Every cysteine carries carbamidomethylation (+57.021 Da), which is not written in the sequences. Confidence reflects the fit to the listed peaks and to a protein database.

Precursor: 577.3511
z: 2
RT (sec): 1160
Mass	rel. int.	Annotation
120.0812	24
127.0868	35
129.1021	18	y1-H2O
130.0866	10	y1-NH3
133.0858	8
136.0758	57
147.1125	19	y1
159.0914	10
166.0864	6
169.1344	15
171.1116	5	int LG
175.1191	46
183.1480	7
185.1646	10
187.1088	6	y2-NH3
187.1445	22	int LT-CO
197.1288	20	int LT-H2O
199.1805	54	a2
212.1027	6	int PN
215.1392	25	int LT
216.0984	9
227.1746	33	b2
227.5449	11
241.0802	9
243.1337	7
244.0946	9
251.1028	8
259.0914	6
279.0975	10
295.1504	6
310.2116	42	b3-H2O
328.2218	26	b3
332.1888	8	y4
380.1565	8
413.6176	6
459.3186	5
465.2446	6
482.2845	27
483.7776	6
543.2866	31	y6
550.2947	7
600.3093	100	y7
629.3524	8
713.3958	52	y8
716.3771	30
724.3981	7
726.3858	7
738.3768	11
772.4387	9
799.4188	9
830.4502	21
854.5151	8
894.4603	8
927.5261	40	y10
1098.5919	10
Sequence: ILTLLGPNGAGK
P(correct): 0.99
Chemical formula: C52H92N14O15; Monoisotopic mass: 1152.6867 Da; Precursor mass error: +0.9 ppm; Backbone bonds with an ion: 7 of 11; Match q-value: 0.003; Source protein: Zinc import ATP-binding protein ZnuC (znuC, P0A9X3); Position in protein: 32-43; Species: Escherichia coli

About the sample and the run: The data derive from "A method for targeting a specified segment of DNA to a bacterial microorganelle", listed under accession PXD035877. Species: Escherichia coli. Sample details: strain: JW0336 (Keio collection, lacI deletion); material: affinity-purified Pdu microcompartments; treatment: L-arabinose induction; dose: 0.4% L-arabinose; time: 1 h induction; medium: M9 minimal medium with 0.2% glucose; extract: SDS-PAGE gel band tryptic digest; method: nanoLC C18, solariX XR FT-ICR, HCD MS/MS. Digested with trypsin. Acquired with HCD fragmentation.